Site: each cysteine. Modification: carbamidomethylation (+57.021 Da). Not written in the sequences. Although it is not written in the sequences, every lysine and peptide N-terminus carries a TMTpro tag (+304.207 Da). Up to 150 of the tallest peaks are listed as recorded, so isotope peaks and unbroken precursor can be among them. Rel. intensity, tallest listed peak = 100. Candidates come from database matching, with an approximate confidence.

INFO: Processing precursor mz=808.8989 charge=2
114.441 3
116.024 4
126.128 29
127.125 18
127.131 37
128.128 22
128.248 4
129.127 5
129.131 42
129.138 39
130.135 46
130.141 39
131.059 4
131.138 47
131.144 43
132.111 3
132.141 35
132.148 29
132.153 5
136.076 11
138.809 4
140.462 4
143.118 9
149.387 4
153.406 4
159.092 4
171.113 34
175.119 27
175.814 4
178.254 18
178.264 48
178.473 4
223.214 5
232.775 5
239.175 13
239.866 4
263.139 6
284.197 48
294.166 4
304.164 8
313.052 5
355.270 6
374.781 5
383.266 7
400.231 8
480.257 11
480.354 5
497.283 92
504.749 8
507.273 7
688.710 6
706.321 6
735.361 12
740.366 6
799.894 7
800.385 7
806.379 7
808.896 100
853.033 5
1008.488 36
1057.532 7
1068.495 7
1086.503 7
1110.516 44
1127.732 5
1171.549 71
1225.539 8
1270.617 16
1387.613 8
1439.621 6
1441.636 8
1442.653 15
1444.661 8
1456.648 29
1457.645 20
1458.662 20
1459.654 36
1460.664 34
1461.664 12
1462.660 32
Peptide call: SDNNYSTLNER
How sure: 0.99
Modified residues: only the fixed ones; Chemical formula: C60[13C]7H106N18[15N]2O26; Backbone bonds with an ion: 6 of 10; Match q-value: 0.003; Protein match: Isoform 2 of Catenin delta-1 (Ctnnd1, P30999-2); Measured neutral mass: 1615.783 Da; Residues the ladder does not order: Y5-T7, L8-N9
Matched peaks:
808.90	parent^2
131.14	reporter
130.14	reporter
1110.52	y9
131.14	reporter
129.13	reporter
130.14	reporter
129.14	reporter
127.13	reporter
132.14	reporter
132.15	reporter
126.13	reporter
175.12	y1
128.13	reporter
127.13	reporter
735.36	b4
136.08	imm. Y
304.16	y2
1225.54	y10
507.27	b2
1086.50	b7
799.89	parent-H2O^2
1068.50	b7-H2O
800.39	parent-NH3^2
129.13	reporter
132.15	reporter

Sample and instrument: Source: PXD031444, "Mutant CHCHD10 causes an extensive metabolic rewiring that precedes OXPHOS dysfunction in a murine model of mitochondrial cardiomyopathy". The material is from Mus musculus. The sample: material: heart. The peptides come from proteins digested with trypsin. MS instrument: Orbitrap Fusion Lumos | fragmentation: HCD.